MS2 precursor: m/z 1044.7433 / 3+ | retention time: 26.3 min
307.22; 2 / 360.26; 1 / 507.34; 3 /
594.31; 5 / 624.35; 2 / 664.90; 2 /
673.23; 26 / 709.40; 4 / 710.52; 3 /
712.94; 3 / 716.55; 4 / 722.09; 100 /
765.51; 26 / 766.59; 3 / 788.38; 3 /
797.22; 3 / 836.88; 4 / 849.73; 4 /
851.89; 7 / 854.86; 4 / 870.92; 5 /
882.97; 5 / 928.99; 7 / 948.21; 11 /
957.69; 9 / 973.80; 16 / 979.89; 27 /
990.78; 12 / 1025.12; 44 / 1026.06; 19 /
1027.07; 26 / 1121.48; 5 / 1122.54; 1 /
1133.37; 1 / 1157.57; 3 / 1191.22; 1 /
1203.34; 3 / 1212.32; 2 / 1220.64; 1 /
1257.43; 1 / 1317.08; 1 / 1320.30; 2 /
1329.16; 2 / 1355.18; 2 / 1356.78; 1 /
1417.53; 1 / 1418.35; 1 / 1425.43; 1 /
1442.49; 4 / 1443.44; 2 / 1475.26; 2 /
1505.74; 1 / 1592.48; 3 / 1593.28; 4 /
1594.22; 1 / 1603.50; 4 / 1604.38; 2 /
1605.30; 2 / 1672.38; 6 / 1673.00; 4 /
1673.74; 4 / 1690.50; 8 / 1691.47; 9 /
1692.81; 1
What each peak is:
  507.34 y4
  594.31 y5 +S
  1133.37 y9
  1442.49 y12 +PPD
  722.09 y12^2+
  765.51 y13^2+ +S
  1121.48 b10
  1417.53 b12 +S(+79.97)E
  1603.50 b14 +GE
  1690.50 b15 +S
  1212.32 b21^2+
  716.55 y13-H3PO4^2+
  957.69 y17-H3PO4^2+
  836.88 b15-H2O^2+
  1203.34 b21-H2O^2+
  673.23 y11^2+ or y12-H3PO4^2+
  1122.54 b10 isotope
  1418.35 b12 isotope
  1443.44 y12 isotope
  1604.38 b14 isotope
  1691.47 b15 isotope
Candidate peptides:
1. (+229.16)-GTSDSSSGNVS(+79.97)EGESPPDS(+79.97)QEDSFQGR (0.60)
2. (+229.16)-GTSDS(+79.97)SSGNVSEGESPPDS(+79.97)QEDSFQGR (0.10)
3. (+229.16)-GTSDSS(+79.97)SGNVSEGESPPDS(+79.97)QEDSFQGR (0.05)
4. (+229.16)-GTSDSSS(+79.97)GNVSEGESPPDS(+79.97)QEDSFQGR (0.05)
5. something unlisted (0.20)
From protein: PHD finger protein 10 (PHF10, Q8WUB8)
Residues: 317-343
Organism: Homo sapiens
Precursor neutral mass: 3131.208 Da

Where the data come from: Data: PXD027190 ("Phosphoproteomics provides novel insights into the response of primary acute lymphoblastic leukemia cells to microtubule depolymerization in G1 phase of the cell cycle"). Biological source: Homo sapiens. RIPA lysis, FASP trypsin/LysC digestion, TMT10-plex labelling, TiO2 and Fe-NTA phosphopeptide enrichment, basic pH RP fractionation into 18 super-fractions, nanoLC C18, Orbitrap Fusion Lumos SPS-MS3. Experimental condition: strain: ALL-5 primary acute lymphoblastic leukemia cells; material: cells (G1 phase, elutriated); health: acute lymphoblastic leukemia; medium: Iscove's Modified Dulbecco's Medium with supplements; extract: phosphopeptide enriched (TiO2 and Fe-NTA). Digest: trypsin. Run on Orbitrap Fusion Lumos. Fragment m/z values are accurate only to about 0.5.